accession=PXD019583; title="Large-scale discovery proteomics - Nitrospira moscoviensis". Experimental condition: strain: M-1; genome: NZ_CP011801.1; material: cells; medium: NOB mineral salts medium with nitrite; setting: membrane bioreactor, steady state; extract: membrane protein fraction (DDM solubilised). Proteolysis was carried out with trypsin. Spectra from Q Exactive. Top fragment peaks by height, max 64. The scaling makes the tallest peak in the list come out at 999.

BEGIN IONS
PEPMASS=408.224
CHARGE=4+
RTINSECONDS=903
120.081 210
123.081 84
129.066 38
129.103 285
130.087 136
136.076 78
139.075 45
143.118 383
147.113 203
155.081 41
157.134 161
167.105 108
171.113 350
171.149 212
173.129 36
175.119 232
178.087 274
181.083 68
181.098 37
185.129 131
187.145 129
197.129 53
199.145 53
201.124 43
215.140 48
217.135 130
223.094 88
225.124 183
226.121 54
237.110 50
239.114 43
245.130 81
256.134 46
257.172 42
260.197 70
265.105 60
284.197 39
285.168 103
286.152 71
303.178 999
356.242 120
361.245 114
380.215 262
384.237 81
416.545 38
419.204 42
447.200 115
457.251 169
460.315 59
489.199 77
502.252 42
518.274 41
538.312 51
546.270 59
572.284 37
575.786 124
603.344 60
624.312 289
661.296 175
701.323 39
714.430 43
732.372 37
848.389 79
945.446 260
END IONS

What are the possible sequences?
IAVVPFEDKRGDQR, confident, 99%

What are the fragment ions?
175.12 y1, 303.18 y2, 380.22 y6++, 502.25 y8++, 575.79 y9++, 624.31 y10++, 416.55 y10+++, 185.13 b2, 284.20 b3, 285.17 y2-H2O, 286.15 y2-NH3, 157.13 a2, 457.25 int DKRG, 489.20 int PFED, 120.08 imm F

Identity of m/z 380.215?
The peak at m/z 380.215 belongs to y6++, i.e. the last 6 residues (KRGDQR), charge 2+.